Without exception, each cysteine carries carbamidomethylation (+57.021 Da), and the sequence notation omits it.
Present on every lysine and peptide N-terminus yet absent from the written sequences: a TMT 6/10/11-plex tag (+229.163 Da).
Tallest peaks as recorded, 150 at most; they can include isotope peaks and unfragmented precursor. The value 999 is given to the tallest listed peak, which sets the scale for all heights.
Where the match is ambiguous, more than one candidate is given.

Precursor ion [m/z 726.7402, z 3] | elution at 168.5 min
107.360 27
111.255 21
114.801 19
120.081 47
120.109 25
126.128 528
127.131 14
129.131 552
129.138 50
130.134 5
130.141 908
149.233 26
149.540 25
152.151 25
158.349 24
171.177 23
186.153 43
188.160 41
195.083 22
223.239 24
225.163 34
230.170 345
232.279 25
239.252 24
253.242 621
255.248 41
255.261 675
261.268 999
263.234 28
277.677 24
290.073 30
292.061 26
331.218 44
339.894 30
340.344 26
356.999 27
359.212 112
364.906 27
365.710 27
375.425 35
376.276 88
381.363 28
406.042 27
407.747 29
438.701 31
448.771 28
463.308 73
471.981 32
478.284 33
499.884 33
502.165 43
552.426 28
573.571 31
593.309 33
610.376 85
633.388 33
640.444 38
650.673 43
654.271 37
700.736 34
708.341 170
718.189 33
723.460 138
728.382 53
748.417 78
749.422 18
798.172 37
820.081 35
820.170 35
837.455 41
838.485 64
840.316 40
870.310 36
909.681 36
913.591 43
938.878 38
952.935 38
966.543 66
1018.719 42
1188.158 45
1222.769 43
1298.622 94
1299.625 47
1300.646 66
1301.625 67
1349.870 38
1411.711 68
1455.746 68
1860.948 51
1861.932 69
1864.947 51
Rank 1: EFSDKFQDLFSK - secure
PTMs: only the fixed ones
Precursor error: +0.5 ppm
Explained intensity: 42%
Bonds covered: 9 of 11
Protein: Programmed cell death 6-interacting protein (MGAL_10B068196, A0A8B6D9E3)
Taxon: Mytilus galloprovincialis
Neutral mass: 2177.199 Da
Order not shown by the fragments: F2-S3, K5-F6
Matched peaks:
- 130.14: tag reporter
- 129.13: tag reporter
- 126.13: tag reporter
- 230.17: cleaved tag
- 708.34: b4+
- 723.46: y4+
- 359.21: b1+
- 376.28: y1+
- 610.38: y3+
- 463.31: y2+
- 1455.75: b8+
- 966.54: y6+
- 838.49: y5+
- 728.38: b8++
- 129.14: tag reporter
- 120.08: Imm-F
- 331.22: a1+
- 478.28: a2+
- 593.31: b3+
- 127.13: tag reporter
- 130.13: tag reporter

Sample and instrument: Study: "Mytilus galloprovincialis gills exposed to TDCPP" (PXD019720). Sample from Mytilus galloprovincialis. Cleavage enzyme: trypsin. For these measurements the instrument was LTQ Orbitrap Elite.